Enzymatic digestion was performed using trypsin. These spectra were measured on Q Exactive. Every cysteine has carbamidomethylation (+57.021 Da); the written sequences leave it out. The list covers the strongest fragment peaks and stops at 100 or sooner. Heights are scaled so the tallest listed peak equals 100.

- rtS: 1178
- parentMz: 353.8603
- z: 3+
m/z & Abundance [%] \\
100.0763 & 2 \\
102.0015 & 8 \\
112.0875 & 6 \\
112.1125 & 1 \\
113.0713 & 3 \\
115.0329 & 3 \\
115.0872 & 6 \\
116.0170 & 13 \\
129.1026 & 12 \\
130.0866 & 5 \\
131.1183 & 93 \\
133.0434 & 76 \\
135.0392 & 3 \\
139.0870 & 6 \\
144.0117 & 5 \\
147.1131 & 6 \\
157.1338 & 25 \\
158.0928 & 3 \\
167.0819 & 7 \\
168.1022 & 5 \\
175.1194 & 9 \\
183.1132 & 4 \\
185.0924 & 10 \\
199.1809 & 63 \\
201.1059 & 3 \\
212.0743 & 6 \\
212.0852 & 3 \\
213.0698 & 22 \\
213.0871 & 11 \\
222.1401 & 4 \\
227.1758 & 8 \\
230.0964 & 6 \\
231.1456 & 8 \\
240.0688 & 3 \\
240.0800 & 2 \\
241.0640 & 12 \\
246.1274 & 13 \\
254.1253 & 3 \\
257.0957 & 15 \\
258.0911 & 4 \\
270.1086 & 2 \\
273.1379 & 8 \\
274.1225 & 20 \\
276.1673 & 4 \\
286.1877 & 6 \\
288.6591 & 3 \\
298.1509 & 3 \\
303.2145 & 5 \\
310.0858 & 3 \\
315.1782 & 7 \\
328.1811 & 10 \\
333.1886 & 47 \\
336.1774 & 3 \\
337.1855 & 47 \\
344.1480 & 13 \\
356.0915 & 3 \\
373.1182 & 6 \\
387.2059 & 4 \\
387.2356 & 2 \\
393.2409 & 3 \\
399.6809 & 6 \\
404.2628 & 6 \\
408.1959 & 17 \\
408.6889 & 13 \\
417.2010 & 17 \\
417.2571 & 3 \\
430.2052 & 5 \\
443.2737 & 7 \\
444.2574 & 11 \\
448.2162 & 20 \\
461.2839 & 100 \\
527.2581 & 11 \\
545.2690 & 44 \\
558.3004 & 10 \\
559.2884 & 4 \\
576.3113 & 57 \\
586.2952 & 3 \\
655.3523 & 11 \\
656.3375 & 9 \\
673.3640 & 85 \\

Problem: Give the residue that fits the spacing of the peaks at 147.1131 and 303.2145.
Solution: Peak-to-peak difference 156.1014; matches arginine (R), residue mass 156.1011.

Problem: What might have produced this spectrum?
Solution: LLCPDGTRK
Reliability: 0.99
Other contenders: none found

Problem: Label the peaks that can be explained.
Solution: 147.1131 [y1+]; 303.2145 [y2+]; 404.2628 [y3+]; 461.2839 [y4+]; 231.1456 [y4++]; 576.3113 [y5+]; 288.6591 [y5++]; 673.3640 [y6+]; 337.1855 [y6++]; 417.2010 [y7++]; 227.1758 [b2+]; 387.2059 [b3+]; 129.1026 [y1-H2O+]; 130.0866 [y1-NH3+]; 286.1877 [y2-NH3+]; 387.2356 [y3-NH3+]; 443.2737 [y4-H2O+]; 444.2574 [y4-NH3+]; 222.1401 [y4-H2O++]; 558.3004 [y5-H2O+]; 559.2884 [y5-NH3+]; 655.3523 [y6-H2O+]; 656.3375 [y6-NH3+]; 328.1811 [y6-H2O++]; 408.1959 [y7-H2O++]; 408.6889 [y7-NH3++]; 199.1809 [a2+]; 185.0924 [int(PD-CO)]; 213.0871 [int(PD)]; 230.0964 [int(CP-CO)]; 246.1274 [int(LC-CO)]; 258.0911 [int(CP)]; 270.1086 [int(PDG)]; 274.1225 [int(LC)]; 315.1782 [int(GTR)]; 373.1182 [int(CPD)]; 430.2052 [int(DGTR)]; 527.2581 [int(PDGTR)]; 112.0875 [immonium R-NH3]; 133.0434 [immonium C(cam)]

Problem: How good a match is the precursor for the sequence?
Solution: Error +4.5 ppm vs. calculated m/z 353.8587.

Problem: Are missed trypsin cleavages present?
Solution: 1 skipped, after R8.